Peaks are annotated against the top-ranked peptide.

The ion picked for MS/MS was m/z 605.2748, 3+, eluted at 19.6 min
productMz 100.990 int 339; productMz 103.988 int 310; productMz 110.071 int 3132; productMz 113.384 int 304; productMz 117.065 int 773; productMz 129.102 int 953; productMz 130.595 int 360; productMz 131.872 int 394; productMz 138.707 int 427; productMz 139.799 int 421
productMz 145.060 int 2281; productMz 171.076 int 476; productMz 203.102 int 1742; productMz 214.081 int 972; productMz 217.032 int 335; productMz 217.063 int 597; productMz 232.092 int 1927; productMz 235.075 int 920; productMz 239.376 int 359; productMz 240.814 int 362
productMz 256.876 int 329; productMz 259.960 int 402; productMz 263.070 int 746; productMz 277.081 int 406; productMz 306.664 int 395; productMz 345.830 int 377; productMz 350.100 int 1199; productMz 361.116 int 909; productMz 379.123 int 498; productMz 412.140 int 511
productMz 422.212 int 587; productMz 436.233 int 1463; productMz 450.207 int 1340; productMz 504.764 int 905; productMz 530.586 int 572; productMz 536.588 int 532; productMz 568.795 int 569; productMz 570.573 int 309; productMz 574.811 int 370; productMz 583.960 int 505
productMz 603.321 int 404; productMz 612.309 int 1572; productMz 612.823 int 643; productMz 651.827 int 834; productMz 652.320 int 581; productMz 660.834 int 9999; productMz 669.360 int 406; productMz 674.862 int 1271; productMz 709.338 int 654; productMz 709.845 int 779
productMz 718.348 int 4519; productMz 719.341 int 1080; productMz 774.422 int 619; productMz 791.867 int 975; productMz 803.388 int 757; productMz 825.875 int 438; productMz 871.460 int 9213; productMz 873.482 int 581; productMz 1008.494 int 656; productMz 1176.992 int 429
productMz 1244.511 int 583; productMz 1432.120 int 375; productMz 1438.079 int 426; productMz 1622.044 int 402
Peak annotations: 203.102: y2, 871.460: y8, 436.233: y8++, 504.764: y9++, 568.795: y11++, 612.309: y12++, 660.834: y13++, 718.348: y14++, 791.867: y15++, 145.060: b2, 232.092: b3, 379.123: b4, 669.360: y6-H2O, 651.827: y13-H2O++, 652.320: y13-NH3++, 709.338: y14-H2O++, 214.081: b3-H2O, 361.116: b4-H2O, 117.065: a2, 217.063: int(SM(ox)-H2O), 235.075: int(SM(ox)), 263.070: int(M(ox)D), 350.100: int(SM(ox)D), 450.207: int(PSGAH), 110.071: imm(H), 709.845: y14-H2O++ 13C
ID: SGSM(ox)DPSGAHPSVRQTPS - 0.99
Modifications: oxidation on M4 | Theoretical neutral mass: 1812.8061 Da | Intensity explained: 72% | Cleavages seen: 9 of 17 | Protein match: KH domain-containing, RNA-binding, signal transduction-associated protein 1 (KHDRBS1, Q07666) | Position in protein: 18-35 | Measured neutral mass: 1812.803 Da | Residues the ladder does not order: S1-G2, G8-A9, P11-T16, P17-S18

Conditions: Source species: Homo sapiens. These are HCD spectra.